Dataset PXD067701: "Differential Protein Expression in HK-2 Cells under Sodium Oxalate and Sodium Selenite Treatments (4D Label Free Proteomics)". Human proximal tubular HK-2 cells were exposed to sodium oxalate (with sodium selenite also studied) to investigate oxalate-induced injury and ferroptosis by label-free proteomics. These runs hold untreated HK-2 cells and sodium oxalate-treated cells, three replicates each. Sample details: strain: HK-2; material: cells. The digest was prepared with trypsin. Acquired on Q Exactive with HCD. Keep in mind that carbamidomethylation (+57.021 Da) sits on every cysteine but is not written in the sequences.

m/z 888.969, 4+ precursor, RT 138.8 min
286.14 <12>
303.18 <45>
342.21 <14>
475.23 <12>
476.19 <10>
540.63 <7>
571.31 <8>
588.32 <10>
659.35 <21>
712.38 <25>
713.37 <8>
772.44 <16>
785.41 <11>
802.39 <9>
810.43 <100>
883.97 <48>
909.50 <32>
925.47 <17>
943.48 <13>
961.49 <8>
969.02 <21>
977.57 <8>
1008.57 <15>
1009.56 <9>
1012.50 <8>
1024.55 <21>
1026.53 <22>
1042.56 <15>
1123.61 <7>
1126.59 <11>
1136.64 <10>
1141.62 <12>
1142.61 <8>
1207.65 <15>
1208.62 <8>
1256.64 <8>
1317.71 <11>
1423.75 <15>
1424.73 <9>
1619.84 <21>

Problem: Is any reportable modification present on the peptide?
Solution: None to report.

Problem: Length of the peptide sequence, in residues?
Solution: It contains 33 residues.

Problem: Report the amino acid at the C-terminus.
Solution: Arginine, symbol R.

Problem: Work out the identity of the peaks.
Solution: 303.18 [y_2 +QR], 475.23 [y_4 +GD], 588.32 [y_5 +L], 659.35 [y_6 +A], 772.44 [y_7 +L], 909.50 [y_8 +H], 1008.57 [y_9 +V], 1136.64 [y_10 +Q], 1207.65 [y_11 +A], 1423.75 [y_13 +SE], 712.38 [y_13²⁺], 810.43 [y_15²⁺ +PV], 540.63 [y_15³⁺], 883.97 [y_16²⁺ +F], 969.02 [y_18²⁺ +GL], 1026.53 [y_19²⁺ +D], 1126.59 [y_21²⁺ +SL], 342.21 [b_3 +VLE], 785.41 [b_7], 943.48 [b_9 +GT], 1042.56 [b_10 +V], 1141.62 [b_11 +V], 286.14 [y_5-NH3²⁺], 925.47 [b_9-H2O], 1024.55 [b_10-H2O], 1123.61 [b_11-H2O], 476.19 [internal-CSLD]

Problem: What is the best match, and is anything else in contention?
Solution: VLEVDTQGTVVCSLDGLFPVSEAQVHLALGDQR (confident)

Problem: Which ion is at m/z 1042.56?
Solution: m/z 1042.56 is labelled b_10, which refers to the first 10 residues (VLEVDTQGTV), charge 1+.